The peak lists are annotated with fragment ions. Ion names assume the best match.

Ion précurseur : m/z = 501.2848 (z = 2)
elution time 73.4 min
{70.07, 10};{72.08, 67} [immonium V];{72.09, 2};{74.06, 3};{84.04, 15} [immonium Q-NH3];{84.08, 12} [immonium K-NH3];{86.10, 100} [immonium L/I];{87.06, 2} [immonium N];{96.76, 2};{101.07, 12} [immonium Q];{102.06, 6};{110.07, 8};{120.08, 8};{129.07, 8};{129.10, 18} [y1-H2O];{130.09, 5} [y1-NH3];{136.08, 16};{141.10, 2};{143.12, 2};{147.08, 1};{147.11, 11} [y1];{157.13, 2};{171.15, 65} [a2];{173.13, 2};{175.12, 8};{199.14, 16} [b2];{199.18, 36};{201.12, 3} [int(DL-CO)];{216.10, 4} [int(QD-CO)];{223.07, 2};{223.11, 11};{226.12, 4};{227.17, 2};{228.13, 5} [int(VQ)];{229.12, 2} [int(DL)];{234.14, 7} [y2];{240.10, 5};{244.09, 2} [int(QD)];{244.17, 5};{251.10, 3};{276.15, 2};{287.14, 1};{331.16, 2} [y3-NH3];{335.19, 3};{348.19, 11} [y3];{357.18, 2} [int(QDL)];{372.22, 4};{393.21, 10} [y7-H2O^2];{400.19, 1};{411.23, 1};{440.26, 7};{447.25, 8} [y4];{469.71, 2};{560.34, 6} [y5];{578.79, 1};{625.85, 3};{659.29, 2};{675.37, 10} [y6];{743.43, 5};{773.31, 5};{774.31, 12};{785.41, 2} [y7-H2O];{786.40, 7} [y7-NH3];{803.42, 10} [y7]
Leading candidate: VVQDLVNSK
Probability: 99%
Other candidates: n/a
Chemical formula: C43H76N12O15; Precursor error: -0.3 ppm; Share of listed intensity explained: 68%; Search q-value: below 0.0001; Source protein: Kinesin motor domain-containing protein (TRIADDRAFT_62201, B3SD45); Residues: 196-204; Observed mass: 1000.555 Da; Residues the ladder does not order: none

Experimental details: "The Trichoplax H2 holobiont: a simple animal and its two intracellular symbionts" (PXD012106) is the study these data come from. The analysed material came from Trichoplax sp. H2. Sample details: material: whole animals. The proteins were cleaved with trypsin. The spectra come from Q Exactive, and fragmentation was by HCD.